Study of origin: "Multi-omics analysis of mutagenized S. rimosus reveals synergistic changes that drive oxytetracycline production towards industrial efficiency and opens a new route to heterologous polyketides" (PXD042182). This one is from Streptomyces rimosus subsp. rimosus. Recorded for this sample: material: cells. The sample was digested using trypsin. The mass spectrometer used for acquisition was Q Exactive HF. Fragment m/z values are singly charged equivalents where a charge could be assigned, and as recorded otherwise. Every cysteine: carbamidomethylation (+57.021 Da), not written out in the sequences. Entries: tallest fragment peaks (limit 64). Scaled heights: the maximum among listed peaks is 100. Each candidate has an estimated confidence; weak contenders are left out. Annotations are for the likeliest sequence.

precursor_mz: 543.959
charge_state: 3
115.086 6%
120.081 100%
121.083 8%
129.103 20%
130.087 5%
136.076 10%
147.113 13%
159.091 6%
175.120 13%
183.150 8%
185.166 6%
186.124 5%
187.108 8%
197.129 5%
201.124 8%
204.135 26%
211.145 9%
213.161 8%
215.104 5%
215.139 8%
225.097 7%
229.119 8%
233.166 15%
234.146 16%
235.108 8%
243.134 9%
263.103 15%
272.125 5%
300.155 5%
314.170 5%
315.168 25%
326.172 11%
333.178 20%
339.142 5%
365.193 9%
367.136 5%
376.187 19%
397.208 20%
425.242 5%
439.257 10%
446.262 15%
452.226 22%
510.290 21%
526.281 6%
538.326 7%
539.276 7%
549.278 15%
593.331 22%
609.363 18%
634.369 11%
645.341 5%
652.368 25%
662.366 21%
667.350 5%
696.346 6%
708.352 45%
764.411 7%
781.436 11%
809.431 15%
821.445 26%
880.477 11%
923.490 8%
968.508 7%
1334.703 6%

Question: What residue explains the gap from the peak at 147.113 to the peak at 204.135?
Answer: The distance between the peaks is 57.022, which fits the residue mass of glycine (G), 57.021.

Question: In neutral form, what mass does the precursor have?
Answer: Taking the proton mass 1.00728 off the m/z and then multiplying by 3 gives 1628.855 Da.

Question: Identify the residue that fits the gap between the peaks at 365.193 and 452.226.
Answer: Between the peaks lies a gap of 87.033, matching serine (S), for which the residue mass is 87.032.

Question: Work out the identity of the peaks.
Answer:
147.11	y(1)
204.14	y(2)
333.18	y(3)
446.26	y(4)
593.33	y(5)
708.35	y(6)
821.45	y(7)
968.51	y(8)
365.19	b(3)
452.23	b(4)
549.28	b(5)
662.37	b(6)
809.43	b(7)
129.10	y(1)-H2O
130.09	y(1)-NH3
186.12	y(2)-H2O
187.11	y(2)-NH3
315.17	y(3)-H2O
645.34	b(6)-NH3
634.37	a(6)
781.44	a(7)
183.15	int(PL-CO)
201.12	int(LD-CO)
211.15	int(PL)
215.14	int(LE-CO)
225.10	int(HS)
229.12	int(LD)
235.11	int(DF-CO)
243.13	int(LE)
263.10	int(DF)
300.16	int(LEG)
339.14	int(NHS)
376.19	int(FLD)
120.08	imm F
121.08	imm F 13C

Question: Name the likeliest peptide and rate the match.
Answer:
1. LNHSPLFLDFLEGK - 99%